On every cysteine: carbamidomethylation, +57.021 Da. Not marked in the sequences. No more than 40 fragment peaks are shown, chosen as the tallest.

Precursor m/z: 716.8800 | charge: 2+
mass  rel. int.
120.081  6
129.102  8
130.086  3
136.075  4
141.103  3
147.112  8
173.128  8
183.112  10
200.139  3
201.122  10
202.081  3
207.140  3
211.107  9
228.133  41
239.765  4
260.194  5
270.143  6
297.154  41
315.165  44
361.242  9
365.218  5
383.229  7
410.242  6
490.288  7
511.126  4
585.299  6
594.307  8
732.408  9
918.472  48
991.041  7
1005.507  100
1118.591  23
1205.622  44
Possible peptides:
1. LNSLSGEELETLK - 0.99
Modifications: none
Formula: C61H105N15O24
Theoretical neutral mass: 1431.7457 Da
Error: -0.2 ppm
Explained intensity: 89%
Organism: Homo sapiens
Precursor neutral mass: 1431.745 Da
Fragment assignments: 1005.507 = y9, 918.472 = y8, 1205.622 = y11, 315.165 = b3, 297.154 = b3-H2O, 228.133 = b2, 1118.591 = y10, 201.122 = int(SL), 183.112 = int(SL-H2O), 361.242 = y3, 732.408 = y6, 211.107 = b2-NH3, 173.128 = int(SL-CO), 129.102 = y1-H2O, 147.112 = y1, 594.307 = y11-H2O^2, 490.288 = y4, 410.242 = b4-H2O, 260.194 = y2, 202.081 = int(NS), 200.139 = a2, 130.086 = y1-NH3

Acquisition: Organism: Homo sapiens. Peptide fragmentation: HCD.